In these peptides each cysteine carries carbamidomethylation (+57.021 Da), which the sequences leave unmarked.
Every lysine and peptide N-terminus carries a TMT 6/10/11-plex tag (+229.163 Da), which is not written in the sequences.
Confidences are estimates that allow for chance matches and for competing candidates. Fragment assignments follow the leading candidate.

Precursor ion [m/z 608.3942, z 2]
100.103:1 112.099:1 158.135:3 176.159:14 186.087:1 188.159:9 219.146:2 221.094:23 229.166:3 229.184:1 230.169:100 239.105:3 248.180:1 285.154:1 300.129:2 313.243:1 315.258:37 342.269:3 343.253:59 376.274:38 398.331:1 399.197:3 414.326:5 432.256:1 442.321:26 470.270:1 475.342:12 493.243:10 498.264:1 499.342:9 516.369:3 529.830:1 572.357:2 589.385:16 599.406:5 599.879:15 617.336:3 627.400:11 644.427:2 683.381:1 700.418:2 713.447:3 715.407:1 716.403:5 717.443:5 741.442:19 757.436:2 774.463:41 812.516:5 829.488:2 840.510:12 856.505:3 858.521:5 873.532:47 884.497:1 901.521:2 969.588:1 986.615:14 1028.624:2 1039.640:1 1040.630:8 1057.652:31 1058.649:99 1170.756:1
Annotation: int GQ 186.087, whole tag 230.169, int VGQ 285.154, int GQN 300.129, a1 315.258, b1 343.253, y1 376.274, int VGQN 399.197, a2 414.326, b2 442.321, y2 475.342, b3 499.342, y3-NH3 572.357, y3 589.385, a4 599.406, precursor-NH3++ 599.879, b4 627.400, y4-NH3 700.418, a5 713.447, y4 717.443, b5 741.442, y5-NH3 757.436, y5 774.463, a6 812.516, b6 840.510, y6-NH3 856.505, y6 873.532
Suggested sequence: IVGQNVK [very strong, 99%]
PTMs: only the fixed ones
Monoisotopic mass: 1214.7753 Da
Precursor mass error: -1.2 ppm
From protein: Glycerol-3-phosphate dehydrogenase [NAD(+)] (NEMVEDRAFT_v1g211642, A7SFV6)
Residues: 24-30
Organism: Nematostella vectensis
Observed mass: 1214.774 Da
Residues whose order the peaks leave open: none

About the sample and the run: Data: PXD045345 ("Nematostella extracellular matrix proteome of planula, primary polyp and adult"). Source species: Nematostella vectensis. Experimental condition: material: decellularized mesoglea (extracellular matrix). Enzyme used for proteolysis: trypsin. The measurements were made on Q Exactive.